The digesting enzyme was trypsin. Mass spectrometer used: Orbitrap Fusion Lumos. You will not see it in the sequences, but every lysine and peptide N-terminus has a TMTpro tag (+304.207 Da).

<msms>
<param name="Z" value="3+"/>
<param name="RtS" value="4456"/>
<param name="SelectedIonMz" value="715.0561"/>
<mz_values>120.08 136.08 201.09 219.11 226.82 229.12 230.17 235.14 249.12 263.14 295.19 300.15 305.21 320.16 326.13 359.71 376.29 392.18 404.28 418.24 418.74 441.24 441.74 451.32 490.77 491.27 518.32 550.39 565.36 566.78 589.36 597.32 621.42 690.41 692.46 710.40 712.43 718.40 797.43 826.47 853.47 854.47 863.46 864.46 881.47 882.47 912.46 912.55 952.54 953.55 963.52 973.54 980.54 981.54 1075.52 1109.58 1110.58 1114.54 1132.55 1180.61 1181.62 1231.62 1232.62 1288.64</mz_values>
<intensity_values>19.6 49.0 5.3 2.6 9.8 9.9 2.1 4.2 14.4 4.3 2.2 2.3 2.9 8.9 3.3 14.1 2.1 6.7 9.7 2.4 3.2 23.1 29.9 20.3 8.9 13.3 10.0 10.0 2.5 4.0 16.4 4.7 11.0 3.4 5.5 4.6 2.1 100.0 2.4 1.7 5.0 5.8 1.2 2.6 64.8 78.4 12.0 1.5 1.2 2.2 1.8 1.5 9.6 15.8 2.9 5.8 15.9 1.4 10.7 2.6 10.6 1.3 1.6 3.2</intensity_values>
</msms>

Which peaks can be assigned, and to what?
{"y1": 451.32, "y2": 550.39, "y3": 621.42, "y4": 692.46, "y6": 912.55, "b2": 597.32, "b3": 710.40, "b4": 797.43, "b5": 912.46, "b6": 1075.52, "b7": 1132.55, "b8": 1231.62, "b9": 1288.64, "b7-H2O": 1114.54, "Imm-Y": 136.08, "intact tag": 305.21, "b8 isotope": 1232.62}

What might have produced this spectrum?
YELSDYGVGYAAVK 99%

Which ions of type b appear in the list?
b2, b3, b4, b5, b6, b7, b8 and b9.

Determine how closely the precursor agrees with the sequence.
Referenced to the computed m/z of 715.0571, the error is -1.4 ppm.

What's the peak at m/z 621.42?
The peak at m/z 621.42 is y3: the last 3 residues (AVK), charge 1+.

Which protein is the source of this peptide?
Uncharacterized protein (Bd0895, Q6MPG0), residues 183 to 196.